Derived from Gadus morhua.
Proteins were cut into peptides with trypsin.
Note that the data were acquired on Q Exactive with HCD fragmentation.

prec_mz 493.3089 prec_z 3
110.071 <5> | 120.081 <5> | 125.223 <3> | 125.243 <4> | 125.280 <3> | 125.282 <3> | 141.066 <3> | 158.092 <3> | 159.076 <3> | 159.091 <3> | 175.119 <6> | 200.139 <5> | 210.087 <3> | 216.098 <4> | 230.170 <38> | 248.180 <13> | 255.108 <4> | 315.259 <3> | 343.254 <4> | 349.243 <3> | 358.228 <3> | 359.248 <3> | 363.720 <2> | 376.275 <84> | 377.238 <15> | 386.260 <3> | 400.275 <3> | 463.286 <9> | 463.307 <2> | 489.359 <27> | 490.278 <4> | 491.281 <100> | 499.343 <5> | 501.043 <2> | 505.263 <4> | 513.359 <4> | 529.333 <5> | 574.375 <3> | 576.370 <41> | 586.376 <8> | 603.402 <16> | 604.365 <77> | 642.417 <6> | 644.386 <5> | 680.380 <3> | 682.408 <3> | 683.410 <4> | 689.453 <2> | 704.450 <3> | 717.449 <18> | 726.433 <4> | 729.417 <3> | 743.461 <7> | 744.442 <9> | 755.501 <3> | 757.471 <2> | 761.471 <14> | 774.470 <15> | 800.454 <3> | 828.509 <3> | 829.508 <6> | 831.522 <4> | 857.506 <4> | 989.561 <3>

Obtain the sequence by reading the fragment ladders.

The neutral mass of the precursor (m/z 493.3089, 3+) is 1476.905 Da.

Beginning at water plus a proton (19.018), read the y ions from the C-terminus:
y1 376.275: +357.257 = K(+229.16)
y2 489.359: +113.084 = L/I
y3 603.402: +114.043 = N
y4 704.450: +101.048 = T
y5 761.471: +57.021 = G
Final y -> MH+: 716.44 = a gap of unknown composition

The b series goes from the N-terminus, and its starting value is a proton (1.007):
b1 377.238: +376.231 = F with the terminal +229.16
b2 491.281: +114.043 = N
b3 604.365: +113.084 = L/I
b4 717.449: +113.084 = L/I
b5 774.470: +57.021 = G
b7 989.561: +215.091 = tentatively N + T, or Q + S, order unknown
Remaining mass between the last b ion and MH+ - H2O: 470.34 = tentatively K(+229.16) + L/I, order unknown

The assignment is (+229.16)-FNILGTNIK(+229.16), and calculation gives its mass as 1476.907 Da. The masses do not tell L from I, so that choice is not read from the ladders.

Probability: 99%
Fragment ions:
120.081  imm(F)
141.066  GT-H2O internal
159.076  GT internal
216.098  TN internal
230.170  cleaved tag
349.243  a1
359.248  y1-NH3
376.275  y1
377.238  b1
463.286  a2
489.359  y2
491.281  b2
576.370  a3
586.376  y3-NH3
603.402  y3
604.365  b3
689.453  a4
704.450  y4
717.449  b4
743.461  y5-H2O
744.442  y5-NH3
761.471  y5
774.470  b5
857.506  b6-H2O
989.561  b7